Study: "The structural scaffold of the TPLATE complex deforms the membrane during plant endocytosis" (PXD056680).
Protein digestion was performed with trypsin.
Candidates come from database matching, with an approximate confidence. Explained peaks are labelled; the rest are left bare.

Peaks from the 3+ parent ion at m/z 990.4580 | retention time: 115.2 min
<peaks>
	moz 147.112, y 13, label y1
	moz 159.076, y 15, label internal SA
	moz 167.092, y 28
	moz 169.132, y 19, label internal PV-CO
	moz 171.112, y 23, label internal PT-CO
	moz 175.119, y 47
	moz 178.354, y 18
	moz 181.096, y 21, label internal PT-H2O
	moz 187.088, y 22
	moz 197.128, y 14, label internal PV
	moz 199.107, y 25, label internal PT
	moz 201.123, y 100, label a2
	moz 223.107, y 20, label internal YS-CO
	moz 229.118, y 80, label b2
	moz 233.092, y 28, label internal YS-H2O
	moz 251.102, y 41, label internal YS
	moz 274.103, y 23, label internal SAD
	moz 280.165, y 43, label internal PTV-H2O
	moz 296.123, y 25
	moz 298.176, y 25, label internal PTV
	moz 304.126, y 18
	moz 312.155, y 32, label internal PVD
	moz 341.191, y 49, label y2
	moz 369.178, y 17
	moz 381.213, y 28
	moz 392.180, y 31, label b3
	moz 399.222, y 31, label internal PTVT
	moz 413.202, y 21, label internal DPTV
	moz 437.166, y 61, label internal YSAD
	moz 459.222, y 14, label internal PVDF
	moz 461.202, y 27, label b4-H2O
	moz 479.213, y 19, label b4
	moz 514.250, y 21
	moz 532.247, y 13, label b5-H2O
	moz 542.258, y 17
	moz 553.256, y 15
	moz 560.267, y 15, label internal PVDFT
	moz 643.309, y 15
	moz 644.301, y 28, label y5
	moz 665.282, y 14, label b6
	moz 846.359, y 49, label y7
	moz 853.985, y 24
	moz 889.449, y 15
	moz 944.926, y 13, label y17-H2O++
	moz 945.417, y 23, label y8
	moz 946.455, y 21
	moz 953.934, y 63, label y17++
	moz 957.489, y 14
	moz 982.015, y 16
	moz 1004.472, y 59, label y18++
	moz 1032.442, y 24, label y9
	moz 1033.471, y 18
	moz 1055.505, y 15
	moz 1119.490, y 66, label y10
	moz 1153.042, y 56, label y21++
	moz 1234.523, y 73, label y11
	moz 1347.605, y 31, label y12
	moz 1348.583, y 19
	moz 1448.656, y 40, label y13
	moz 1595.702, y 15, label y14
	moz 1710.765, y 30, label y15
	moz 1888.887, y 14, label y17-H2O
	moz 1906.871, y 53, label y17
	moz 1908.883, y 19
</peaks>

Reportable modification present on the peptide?
Yes. Mods: carbamidomethylation on H26.

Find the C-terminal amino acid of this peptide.
That is lysine (K).

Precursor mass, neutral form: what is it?
The calculation (m/z − 1.00728) × 3 returns 2968.352 Da.

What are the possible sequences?
DLYSADPTVTPVDFTIDSSVSDSSEH(+57.02)K
Est. probability: 90%

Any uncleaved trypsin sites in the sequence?
No missed sites.